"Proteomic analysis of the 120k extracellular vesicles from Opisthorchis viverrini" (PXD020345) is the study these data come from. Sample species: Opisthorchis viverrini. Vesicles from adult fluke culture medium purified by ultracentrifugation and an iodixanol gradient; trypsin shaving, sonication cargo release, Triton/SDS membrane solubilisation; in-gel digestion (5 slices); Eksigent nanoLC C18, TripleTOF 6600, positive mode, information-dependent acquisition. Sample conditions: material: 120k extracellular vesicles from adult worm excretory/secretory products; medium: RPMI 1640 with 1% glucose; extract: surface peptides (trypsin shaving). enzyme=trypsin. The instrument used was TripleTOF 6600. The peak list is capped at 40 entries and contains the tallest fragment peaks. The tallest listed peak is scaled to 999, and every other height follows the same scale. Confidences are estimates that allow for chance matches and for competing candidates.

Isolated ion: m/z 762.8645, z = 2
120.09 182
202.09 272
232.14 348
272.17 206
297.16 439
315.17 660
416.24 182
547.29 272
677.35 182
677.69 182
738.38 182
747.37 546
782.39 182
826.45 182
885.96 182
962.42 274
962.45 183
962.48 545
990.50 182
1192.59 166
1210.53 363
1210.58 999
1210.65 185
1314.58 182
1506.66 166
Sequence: NSIFTNTAELSDGR
How sure: 90%
Other possibilities: -
Modifications: none
Precursor mass error: -4.7 ppm
Share of listed intensity explained: 55%
Bond coverage: 7 of 13
Neutral mass: 1523.714 Da
Order not fixed by the main ion series: N1-S2, F4-T5, A8-E9, L10-D12, G13-R14
Fragment matches: 232.14 y2 | 547.29 y5 | 747.37 y7 | 962.45 y9 | 1210.58 y11 | 202.09 b2 | 315.17 b3 | 677.35 b6 | 1192.59 y11-H2O | 297.16 b3-H2O